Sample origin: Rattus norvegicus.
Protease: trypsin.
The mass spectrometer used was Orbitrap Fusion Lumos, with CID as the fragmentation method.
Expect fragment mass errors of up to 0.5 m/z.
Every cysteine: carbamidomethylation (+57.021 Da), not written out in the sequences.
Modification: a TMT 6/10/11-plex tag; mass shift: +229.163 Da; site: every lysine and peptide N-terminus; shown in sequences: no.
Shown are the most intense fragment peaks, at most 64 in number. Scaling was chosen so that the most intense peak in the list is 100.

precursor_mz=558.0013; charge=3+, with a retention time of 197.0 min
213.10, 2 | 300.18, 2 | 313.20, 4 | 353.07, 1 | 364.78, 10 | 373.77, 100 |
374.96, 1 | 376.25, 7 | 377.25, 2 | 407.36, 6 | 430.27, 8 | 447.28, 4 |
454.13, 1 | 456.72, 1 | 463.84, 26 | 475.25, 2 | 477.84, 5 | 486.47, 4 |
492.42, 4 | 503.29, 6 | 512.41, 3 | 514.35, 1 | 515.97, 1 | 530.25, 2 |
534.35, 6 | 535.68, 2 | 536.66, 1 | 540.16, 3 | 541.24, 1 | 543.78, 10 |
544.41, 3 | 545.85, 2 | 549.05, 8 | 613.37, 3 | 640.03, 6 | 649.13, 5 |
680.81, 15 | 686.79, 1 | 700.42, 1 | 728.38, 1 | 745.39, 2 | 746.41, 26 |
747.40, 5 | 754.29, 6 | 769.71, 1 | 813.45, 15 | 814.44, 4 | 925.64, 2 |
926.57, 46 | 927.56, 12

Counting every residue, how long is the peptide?
A total of 11 residues.

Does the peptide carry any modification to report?
None.

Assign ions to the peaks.
y1 +K 376.25
y2 +A 447.28
y3 +S 534.35
y5 +PD 746.41
y5 2+ 373.77
y8 2+ +LLI 543.78
b5 813.45
b5 2+ 407.36
b6 +I 926.57
b6 2+ 463.84
b7 2+ +P 512.41
b9 2+ +DS 613.37
y5-H2O 2+ 364.78
y7-H2O 2+ 477.84
b7-H2O 2+ 503.29
b10-H2O 2+ 640.03
y1 isotope 377.25
y5 isotope 747.40
b5 isotope 814.44
b6 isotope 927.56

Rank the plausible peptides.
IDELLIPDSAK (prob. 99%)

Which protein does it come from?
Transforming growth factor-beta-induced protein ig-h3 (Tgfbi, D4A8G5), residues 367 to 377.

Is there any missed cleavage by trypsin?
The peptide contains none.